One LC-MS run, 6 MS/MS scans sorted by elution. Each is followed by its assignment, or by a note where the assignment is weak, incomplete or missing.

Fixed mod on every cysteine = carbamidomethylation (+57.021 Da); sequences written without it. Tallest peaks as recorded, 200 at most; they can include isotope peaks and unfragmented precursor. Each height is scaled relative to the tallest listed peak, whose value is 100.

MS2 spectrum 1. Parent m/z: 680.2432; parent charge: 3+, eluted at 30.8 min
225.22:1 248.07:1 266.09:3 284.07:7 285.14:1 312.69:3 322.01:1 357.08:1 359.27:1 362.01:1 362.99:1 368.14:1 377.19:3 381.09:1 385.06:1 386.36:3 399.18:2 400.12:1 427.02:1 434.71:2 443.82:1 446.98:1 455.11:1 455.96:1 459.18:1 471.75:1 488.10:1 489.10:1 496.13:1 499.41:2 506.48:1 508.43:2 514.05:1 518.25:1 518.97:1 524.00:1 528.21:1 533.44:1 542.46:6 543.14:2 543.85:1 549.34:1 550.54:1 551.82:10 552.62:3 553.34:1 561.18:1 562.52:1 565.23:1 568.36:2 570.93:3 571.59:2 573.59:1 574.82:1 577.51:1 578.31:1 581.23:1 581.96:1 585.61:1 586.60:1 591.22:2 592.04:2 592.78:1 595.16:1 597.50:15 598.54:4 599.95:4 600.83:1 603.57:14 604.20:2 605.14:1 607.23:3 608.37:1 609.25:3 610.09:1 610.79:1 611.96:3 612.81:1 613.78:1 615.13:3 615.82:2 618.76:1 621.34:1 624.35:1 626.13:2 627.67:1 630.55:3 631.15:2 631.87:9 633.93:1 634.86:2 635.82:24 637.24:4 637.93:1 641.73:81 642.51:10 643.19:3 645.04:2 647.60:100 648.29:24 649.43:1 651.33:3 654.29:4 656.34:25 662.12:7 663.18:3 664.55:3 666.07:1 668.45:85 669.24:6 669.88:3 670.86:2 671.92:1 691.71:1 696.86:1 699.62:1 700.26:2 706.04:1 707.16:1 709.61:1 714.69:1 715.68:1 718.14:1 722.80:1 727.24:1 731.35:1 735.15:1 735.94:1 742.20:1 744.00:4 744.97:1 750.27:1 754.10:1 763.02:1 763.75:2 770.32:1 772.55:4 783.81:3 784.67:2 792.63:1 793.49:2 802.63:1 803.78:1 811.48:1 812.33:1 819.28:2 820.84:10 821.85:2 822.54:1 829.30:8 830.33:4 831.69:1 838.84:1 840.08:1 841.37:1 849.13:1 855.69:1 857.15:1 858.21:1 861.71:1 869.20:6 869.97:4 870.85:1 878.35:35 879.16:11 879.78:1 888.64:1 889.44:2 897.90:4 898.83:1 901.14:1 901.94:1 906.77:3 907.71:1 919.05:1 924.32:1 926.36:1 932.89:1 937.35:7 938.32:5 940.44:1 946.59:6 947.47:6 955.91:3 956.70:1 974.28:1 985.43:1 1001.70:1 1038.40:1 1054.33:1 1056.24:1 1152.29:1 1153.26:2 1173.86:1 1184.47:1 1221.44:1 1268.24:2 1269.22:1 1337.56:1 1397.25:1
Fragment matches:
y6^2+	386.36
y3	399.18
y8^2+	508.43
y9^2+	551.82
y15^3+	603.57
b16^3+	631.87
parent-H3PO4^3+	647.60
y13-H3PO4^2+	744.00
b14^2+	820.84
b15-H3PO4^2+	829.30
b15^2+	878.35
b16-H3PO4^2+	897.90
b8	937.35
b8 isotope	938.32
Candidate sequences:
#1 DDSHS(ph)AEDSEDEKDDHK (confidence 0.60)
#2 DDS(ph)HSAEDSEDEKDDHK (confidence 0.30)
#3 DDSHSAEDS(ph)EDEKDDHK (confidence 0.10)
Too few site-determining ions to place the modification firmly.
Precursor neutral mass: 2037.708 Da

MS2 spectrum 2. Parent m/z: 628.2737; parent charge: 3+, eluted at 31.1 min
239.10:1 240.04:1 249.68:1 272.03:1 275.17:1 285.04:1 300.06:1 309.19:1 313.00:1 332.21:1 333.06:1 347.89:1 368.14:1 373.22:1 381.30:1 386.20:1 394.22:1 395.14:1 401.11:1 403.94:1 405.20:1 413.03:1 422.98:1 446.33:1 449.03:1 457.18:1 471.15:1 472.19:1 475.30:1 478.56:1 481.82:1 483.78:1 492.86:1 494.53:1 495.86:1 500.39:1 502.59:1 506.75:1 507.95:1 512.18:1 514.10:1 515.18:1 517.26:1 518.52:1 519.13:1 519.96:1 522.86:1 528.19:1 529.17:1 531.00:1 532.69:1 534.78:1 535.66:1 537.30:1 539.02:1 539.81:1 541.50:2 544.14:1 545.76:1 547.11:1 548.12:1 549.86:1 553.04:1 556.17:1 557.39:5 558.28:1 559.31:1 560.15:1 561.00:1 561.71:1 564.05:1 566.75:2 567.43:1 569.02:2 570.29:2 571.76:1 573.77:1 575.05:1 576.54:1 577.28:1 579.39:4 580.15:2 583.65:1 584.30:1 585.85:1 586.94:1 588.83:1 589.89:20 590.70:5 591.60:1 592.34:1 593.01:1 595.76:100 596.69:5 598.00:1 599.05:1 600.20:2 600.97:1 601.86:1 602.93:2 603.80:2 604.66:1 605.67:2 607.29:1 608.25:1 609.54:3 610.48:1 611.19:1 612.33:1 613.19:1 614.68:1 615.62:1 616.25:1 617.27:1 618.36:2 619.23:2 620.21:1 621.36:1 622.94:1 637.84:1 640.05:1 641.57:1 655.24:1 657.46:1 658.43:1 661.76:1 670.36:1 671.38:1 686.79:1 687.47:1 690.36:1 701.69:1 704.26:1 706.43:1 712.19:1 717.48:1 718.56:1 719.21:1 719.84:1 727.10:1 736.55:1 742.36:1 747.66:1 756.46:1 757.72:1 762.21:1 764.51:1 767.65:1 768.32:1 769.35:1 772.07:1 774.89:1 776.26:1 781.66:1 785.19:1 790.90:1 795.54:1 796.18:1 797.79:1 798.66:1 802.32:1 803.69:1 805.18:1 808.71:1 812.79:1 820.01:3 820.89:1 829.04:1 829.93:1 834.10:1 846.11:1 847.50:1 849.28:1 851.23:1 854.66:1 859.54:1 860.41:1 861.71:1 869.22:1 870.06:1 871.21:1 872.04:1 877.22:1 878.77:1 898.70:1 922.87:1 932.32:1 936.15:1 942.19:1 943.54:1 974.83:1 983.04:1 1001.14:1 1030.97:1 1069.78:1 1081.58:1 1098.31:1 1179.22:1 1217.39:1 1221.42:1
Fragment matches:
y15^3+ or b9^2+	589.89
parent-H3PO4^3+	595.76
b15-H3PO4^2+	820.01
Candidate sequences:
#1 DRQEQQRAS(ph)EEGGGQK (confidence 0.90)
Elemental formula: C69H116N27O33P
Calculated mass: 1881.7966 Da
Explained intensity: 52%
Bonds covered: 0 of 15
Precursor neutral mass: 1881.799 Da
Stretches of unproven order: D1-K16

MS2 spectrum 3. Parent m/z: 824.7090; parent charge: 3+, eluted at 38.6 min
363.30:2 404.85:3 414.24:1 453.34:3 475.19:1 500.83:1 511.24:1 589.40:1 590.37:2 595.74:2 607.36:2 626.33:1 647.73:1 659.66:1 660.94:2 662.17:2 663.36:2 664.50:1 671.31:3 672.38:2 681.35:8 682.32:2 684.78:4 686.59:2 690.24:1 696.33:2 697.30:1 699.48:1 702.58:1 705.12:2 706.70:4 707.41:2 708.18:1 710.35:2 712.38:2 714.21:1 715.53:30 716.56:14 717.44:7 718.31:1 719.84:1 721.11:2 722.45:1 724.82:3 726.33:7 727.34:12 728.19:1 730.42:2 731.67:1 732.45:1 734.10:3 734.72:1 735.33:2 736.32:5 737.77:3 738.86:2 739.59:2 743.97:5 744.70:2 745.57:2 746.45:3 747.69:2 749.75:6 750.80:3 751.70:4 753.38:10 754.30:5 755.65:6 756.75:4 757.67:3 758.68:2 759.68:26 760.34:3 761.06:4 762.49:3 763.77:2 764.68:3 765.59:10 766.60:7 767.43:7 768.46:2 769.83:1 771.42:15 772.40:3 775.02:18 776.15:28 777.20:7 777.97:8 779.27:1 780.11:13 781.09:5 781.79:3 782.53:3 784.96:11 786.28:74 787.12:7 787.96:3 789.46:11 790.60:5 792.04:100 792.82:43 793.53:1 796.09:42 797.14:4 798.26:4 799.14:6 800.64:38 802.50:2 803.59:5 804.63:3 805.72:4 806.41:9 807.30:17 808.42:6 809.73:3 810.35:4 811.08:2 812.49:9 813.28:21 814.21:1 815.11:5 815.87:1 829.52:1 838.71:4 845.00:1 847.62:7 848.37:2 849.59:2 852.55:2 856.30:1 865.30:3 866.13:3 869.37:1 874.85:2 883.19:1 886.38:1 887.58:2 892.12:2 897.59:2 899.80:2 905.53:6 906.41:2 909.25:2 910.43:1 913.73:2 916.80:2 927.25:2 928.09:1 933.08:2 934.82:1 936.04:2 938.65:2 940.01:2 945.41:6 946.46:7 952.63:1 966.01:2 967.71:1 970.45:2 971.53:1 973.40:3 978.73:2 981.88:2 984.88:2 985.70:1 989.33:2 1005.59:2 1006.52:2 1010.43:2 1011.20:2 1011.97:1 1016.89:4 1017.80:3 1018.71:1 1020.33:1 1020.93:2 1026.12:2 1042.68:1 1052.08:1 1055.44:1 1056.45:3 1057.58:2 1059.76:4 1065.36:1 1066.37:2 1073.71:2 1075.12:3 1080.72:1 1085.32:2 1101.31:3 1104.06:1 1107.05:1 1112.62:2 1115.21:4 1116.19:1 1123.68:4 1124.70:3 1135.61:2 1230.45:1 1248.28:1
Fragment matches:
y6	671.31
y6 isotope	672.38
b6-H3PO4	681.35
b6-H3PO4 isotope	682.32
y20-H2O^3+ or b13-NH3^2+	776.15
parent-H3PO4^3+	792.04
b15-H3PO4^2+	852.55
y8	905.53
y8 isotope	906.41
Candidate sequences:
#1 KPERTS(ph)PSPPTQT(ph)PHQEAAPR (confidence 0.35)
#2 KPERTS(ph)PS(ph)PPTQTPHQEAAPR (confidence 0.30)
#3 KPERTS(ph)PSPPT(ph)QTPHQEAAPR (confidence 0.15)
#4 KPERTSPS(ph)PPTQT(ph)PHQEAAPR (confidence 0.05)
Too few site-determining ions to place the modification firmly.
Precursor neutral mass: 2471.105 Da

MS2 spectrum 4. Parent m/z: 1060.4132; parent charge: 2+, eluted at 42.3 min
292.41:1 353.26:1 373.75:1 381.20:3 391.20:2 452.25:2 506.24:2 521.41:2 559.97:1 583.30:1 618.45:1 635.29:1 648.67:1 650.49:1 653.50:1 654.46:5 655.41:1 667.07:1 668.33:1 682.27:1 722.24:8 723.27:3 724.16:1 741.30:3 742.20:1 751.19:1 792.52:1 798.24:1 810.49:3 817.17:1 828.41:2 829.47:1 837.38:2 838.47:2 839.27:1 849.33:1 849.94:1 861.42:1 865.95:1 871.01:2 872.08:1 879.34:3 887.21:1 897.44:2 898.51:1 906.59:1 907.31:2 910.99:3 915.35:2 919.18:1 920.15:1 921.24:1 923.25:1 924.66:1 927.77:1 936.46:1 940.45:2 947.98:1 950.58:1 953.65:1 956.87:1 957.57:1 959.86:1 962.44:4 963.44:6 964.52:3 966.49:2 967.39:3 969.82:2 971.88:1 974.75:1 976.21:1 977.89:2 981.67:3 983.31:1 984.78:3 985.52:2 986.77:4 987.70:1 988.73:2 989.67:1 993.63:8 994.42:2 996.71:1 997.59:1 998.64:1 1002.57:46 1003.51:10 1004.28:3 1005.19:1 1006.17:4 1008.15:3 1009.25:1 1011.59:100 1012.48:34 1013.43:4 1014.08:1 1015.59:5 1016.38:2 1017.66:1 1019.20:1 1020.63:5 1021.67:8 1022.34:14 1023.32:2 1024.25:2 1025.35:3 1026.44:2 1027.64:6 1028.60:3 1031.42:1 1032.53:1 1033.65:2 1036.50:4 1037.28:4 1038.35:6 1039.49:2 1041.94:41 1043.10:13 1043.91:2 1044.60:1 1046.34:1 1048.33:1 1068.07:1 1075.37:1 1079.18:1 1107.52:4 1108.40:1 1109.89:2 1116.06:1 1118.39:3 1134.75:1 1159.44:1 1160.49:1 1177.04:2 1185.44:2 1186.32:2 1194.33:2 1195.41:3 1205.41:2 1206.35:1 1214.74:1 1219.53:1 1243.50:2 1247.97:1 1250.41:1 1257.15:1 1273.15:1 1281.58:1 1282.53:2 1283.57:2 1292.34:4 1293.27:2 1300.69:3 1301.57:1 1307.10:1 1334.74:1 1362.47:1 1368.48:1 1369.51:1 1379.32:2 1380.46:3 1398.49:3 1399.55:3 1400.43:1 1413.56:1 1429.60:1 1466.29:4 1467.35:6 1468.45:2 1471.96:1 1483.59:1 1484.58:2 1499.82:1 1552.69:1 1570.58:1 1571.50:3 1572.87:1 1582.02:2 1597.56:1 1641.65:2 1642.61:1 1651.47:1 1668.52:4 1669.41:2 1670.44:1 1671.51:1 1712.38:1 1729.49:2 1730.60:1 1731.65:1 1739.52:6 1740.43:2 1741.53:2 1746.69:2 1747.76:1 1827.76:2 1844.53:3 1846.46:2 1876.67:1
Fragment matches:
b4	381.20
b5	452.25
y4	506.24
b7	654.46
b7 isotope	655.41
y6	722.24
b8	741.30
b8 isotope	742.20
b9-H2O	810.49
b9	828.41
b9 isotope	829.47
y7	837.38
y7 isotope	838.47
y9-H3PO4	963.44
y9-H3PO4 isotope	964.52
b11	1002.57
b11 isotope	1003.51
parent-H3PO4^2+	1011.59
y11-H3PO4	1107.52
y11-H3PO4 isotope	1108.40
y10	1118.39
y12-H3PO4	1194.33
y11	1205.41
y11 isotope	1206.35
y12	1292.34
y12 isotope	1293.27
b15-H3PO4	1300.69
b15-H3PO4 isotope	1301.57
b15-H2O	1380.46
b15	1398.49
b15 isotope	1399.55
y14	1466.29
y16	1668.52
y16 isotope	1669.41
y17	1739.52
b19-H3PO4	1746.69
b19-H3PO4 isotope	1747.76
b19	1844.53
Candidate sequences:
#1 APLVASDSSSSGGS(ph)DSEDDEK (confidence 0.80)
#2 APLVASDSSSS(ph)GGSDSEDDEK (confidence 0.15)
Too few site-determining ions to place the modification firmly.
Precursor neutral mass: 2118.812 Da

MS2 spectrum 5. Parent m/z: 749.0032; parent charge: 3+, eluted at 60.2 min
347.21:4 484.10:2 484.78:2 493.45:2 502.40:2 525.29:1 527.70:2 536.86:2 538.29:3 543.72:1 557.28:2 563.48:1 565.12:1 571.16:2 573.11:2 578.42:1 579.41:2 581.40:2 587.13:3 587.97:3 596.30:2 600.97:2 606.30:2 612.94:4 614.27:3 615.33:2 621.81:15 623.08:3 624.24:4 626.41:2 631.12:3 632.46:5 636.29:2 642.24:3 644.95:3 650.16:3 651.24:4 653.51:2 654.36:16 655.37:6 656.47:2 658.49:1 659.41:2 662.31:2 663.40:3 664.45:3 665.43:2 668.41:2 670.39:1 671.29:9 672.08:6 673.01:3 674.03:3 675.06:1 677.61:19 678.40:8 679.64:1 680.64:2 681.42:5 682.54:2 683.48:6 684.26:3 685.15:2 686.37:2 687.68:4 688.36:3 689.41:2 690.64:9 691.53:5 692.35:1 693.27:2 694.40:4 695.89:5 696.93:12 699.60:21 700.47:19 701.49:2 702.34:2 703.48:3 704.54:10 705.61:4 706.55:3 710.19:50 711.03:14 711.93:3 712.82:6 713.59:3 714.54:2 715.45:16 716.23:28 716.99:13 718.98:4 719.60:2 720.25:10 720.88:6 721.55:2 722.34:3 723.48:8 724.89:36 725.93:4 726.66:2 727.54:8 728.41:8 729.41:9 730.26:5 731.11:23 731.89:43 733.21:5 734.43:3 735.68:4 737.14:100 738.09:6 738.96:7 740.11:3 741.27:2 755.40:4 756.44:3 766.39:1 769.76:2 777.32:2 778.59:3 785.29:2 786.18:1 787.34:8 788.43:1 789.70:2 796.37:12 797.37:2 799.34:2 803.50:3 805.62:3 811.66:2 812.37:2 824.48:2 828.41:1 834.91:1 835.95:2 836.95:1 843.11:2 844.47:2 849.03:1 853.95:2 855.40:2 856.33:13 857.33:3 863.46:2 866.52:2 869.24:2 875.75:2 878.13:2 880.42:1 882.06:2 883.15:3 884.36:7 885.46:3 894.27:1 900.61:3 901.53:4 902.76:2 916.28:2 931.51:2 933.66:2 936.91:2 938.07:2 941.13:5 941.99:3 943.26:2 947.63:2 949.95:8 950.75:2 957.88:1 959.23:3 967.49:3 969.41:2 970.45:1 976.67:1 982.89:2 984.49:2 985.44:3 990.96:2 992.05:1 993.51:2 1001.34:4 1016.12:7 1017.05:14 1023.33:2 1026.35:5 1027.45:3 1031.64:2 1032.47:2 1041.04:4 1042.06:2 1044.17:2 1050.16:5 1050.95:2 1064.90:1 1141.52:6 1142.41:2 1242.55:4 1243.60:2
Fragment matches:
y3	347.21
y5	557.28
b12-H2O^2+	621.81
y6	654.36
y6 isotope	655.37
y12^2+	677.61
b14-H3PO4^2+	696.93
b14-H2O^2+ or b14-NH3^2+	737.14
y7	755.40
y15-H2O^2+	856.33
b18^2+	949.95
Candidate sequences:
#1 KAGSDGDIM(ox)DS(ph)STETPPISIK (confidence 0.55)
#2 KAGS(ph)DGDIM(ox)DSSTETPPISIK (confidence 0.30)
#3 KAGSDGDIM(ox)DSS(ph)TETPPISIK (confidence 0.10)
Too few site-determining ions to place the modification firmly.
Precursor neutral mass: 2243.988 Da

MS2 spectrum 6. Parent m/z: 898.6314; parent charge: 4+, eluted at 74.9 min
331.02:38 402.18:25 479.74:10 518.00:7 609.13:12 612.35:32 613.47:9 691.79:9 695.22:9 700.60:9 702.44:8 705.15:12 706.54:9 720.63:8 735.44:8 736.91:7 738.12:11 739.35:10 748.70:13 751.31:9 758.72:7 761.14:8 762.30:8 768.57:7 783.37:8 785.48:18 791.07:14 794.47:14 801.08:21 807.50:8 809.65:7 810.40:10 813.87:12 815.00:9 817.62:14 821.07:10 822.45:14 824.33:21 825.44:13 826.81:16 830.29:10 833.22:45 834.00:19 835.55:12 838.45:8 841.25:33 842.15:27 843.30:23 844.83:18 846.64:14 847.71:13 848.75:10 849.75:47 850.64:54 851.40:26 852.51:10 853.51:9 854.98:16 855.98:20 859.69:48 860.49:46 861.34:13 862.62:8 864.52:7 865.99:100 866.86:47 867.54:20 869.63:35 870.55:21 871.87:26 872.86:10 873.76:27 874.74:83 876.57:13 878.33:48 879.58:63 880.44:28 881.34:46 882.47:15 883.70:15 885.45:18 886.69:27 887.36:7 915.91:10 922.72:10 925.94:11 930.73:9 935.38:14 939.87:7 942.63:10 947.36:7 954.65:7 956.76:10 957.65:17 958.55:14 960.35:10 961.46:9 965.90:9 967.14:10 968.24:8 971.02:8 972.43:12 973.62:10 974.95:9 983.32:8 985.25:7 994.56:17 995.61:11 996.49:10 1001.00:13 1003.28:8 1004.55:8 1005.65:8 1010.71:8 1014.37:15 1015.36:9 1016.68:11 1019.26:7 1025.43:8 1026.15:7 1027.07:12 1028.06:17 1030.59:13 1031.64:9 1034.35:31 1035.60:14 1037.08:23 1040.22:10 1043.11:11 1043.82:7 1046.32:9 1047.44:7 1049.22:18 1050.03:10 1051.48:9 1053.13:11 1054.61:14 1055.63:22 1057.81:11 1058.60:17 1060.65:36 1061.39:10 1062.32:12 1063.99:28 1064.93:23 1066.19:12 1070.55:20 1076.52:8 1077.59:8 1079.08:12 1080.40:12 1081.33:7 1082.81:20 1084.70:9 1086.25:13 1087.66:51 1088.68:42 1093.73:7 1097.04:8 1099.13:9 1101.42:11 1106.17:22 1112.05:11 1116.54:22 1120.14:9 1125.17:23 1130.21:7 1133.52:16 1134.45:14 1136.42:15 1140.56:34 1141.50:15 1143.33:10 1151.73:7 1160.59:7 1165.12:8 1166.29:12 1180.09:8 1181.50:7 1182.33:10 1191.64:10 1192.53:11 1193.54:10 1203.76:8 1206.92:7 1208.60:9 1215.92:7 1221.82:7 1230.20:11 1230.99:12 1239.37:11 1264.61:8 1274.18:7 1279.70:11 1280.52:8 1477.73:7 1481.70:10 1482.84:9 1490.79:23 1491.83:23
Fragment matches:
y3	331.02
y4	402.18
b5	609.13
y6	612.35
y6 isotope	613.47
y13^2+	736.91
y8	783.37
y15^2+	850.64
b8	878.33
b9	935.38
y17^2+	972.43
y10	985.25
b10	1034.35
y18^2+	1037.08
b19^2+	1060.65
y19^2+	1101.42
b20^2+	1125.17
b11	1133.52
b11 isotope	1134.45
y21^2+	1230.20
y22^2+	1279.70
b26^2+	1490.79
Candidate sequences:
#1 YMAENPTAGVVQEEEEDNLEY(ph)DSDGNPIAPSK (confidence 0.65)
#2 YMAENPTAGVVQEEEEDNLEYDS(ph)DGNPIAPSK (confidence 0.25)
Too few site-determining ions to place the modification firmly.
Precursor neutral mass: 3590.496 Da

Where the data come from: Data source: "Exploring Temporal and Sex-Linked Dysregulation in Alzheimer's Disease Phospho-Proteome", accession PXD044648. The biological material was derived from Mus musculus. The sample: material: hippocampus; time: 9 months of age; extract: TiO2-enriched phosphopeptides. Digestion: trypsin. Fragment spectra were generated by CID and measured on LTQ Orbitrap Elite. Fragment m/z values are accurate only to about 0.5.